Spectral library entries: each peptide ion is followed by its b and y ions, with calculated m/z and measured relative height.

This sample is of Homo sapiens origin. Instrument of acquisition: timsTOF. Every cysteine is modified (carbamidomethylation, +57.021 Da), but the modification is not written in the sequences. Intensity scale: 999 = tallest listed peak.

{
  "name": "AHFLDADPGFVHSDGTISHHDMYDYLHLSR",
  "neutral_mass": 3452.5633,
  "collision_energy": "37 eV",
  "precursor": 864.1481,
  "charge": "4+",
  "mz_array": [356.172, 469.256, 512.294, 536.248, 584.283, 625.378, 654.312, 655.320, 697.828, 725.333, 770.347, 788.441, 867.400, 924.421, 944.444, 1066.532, 1071.493, 1073.984, 1170.558, 1294.093, 1312.599, 1342.619, 1400.133],
  "intensity_array": [490, 440, 484, 672, 836, 773, 704, 785, 490, 540, 999, 239, 302, 283, 264, 289, 220, 654, 201, 276, 289, 163, 515],
  "label": ["b3", "b4", "y4", "b10^2", "b5", "y5", "b12^2", "b6", "b13^2", "y11^2", "b7", "y6", "b8", "b9", "y15^2", "y8", "b20^2", "y18^2", "b11", "y22^2", "y10", "y23^2", "y24^2"]
}

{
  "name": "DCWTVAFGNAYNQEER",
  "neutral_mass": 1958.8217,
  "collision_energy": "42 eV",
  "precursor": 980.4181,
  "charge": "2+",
  "mz_array": [276.065, 304.162, 433.204, 462.144, 561.263, 563.192, 662.260, 675.306, 733.297, 838.369, 880.366, 909.406, 937.387, 1023.449, 1051.430, 1080.470, 1122.467, 1227.539, 1285.531, 1298.576, 1397.644, 1498.692],
  "intensity_array": [532, 179, 397, 723, 307, 608, 544, 788, 999, 468, 468, 307, 557, 346, 224, 391, 365, 346, 544, 698, 333, 423],
  "label": ["b2", "y2", "y3", "b3", "y4", "b4", "b5", "y5", "b6", "y6", "b7", "y7", "b8", "y8", "b9", "y9", "b10", "y10", "b11", "y11", "y12", "y13"]
}

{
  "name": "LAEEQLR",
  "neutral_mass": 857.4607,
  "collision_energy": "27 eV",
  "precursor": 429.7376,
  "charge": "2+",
  "mz_array": [288.203, 314.171, 416.262, 545.304, 571.272, 674.347, 684.356, 745.384],
  "intensity_array": [62, 138, 183, 209, 79, 999, 81, 776],
  "label": ["y2", "b3", "y3", "y4", "b5", "y5", "b6", "y6"]
}

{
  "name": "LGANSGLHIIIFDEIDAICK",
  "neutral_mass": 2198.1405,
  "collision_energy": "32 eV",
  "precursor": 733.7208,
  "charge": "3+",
  "mz_array": [242.150, 307.143, 356.193, 360.191, 375.698, 420.228, 424.713, 432.240, 443.225, 488.782, 491.265, 545.324, 555.760, 606.292, 612.302, 613.330, 618.859, 676.372, 719.376, 740.893, 750.389, 797.435, 848.418, 854.949, 863.473, 890.467, 922.485, 947.009, 963.445, 976.557, 979.506, 1015.025, 1043.536, 1089.641, 1110.514, 1223.598, 1236.710, 1336.682],
  "intensity_array": [275, 562, 592, 550, 550, 251, 437, 784, 515, 999, 245, 939, 838, 383, 413, 371, 664, 287, 389, 161, 461, 700, 263, 168, 389, 413, 724, 515, 299, 317, 449, 748, 497, 395, 263, 287, 539, 562],
  "label": ["b3", "y2", "b4", "y6^2", "b8^2", "y3", "y7^2", "b9^2", "b5", "b10^2", "y4", "b11^2", "y9^2", "y5", "y10^2", "b7", "b12^2", "b13^2", "y6", "b14^2", "b8", "b15^2", "y7", "b16^2", "b9", "b17^2", "y16^2", "b18^2", "y8", "b10", "y17^2", "y18^2", "y19^2", "b11", "y9", "y10", "b12", "y11"]
}

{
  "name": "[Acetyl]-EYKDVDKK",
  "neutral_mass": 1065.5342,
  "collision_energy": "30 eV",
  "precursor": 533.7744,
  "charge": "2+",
  "mz_array": [275.208, 390.235, 463.219, 489.303, 578.246, 604.330, 677.314, 732.425, 792.341, 895.488, 920.436],
  "intensity_array": [819, 633, 565, 366, 577, 987, 316, 999, 707, 490, 490],
  "label": ["y2", "y3", "b3", "y4", "b4", "y5", "b5", "y6", "b6", "y7", "b7"]
}

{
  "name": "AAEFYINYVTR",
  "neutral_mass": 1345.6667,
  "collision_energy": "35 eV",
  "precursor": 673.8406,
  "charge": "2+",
  "mz_array": [272.124, 276.167, 375.235, 419.193, 538.298, 582.256, 652.341, 765.425, 928.489, 1075.557, 1204.600],
  "intensity_array": [124, 95, 115, 209, 147, 107, 999, 203, 146, 324, 104],
  "label": ["b3", "y2", "y3", "b4", "y4", "b5", "y5", "y6", "y7", "y8", "y9"]
}

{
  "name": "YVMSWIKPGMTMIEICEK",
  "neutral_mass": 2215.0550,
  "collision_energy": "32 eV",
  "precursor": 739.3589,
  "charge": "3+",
  "mz_array": [263.139, 276.155, 394.180, 396.202, 436.186, 461.722, 481.212, 549.270, 606.277, 647.820, 654.803, 667.291, 678.313, 713.340, 718.851, 775.393, 780.375, 791.397, 834.403, 868.433, 908.470, 911.949, 922.437, 977.469, 1005.523, 1023.485, 1154.525, 1308.600],
  "intensity_array": [196, 210, 454, 269, 611, 440, 304, 342, 115, 573, 454, 122, 430, 437, 409, 699, 189, 297, 227, 349, 154, 590, 238, 999, 381, 255, 143, 115],
  "label": ["b2", "y2", "b3", "y6^2", "y3", "y7^2", "b4", "y4", "y10^2", "b11^2", "y11^2", "b5", "y5", "b12^2", "y12^2", "y13^2", "b6", "y6", "b14^2", "y14^2", "b7", "y15^2", "y7", "y16^2", "b8", "y8", "y9", "y11"]
}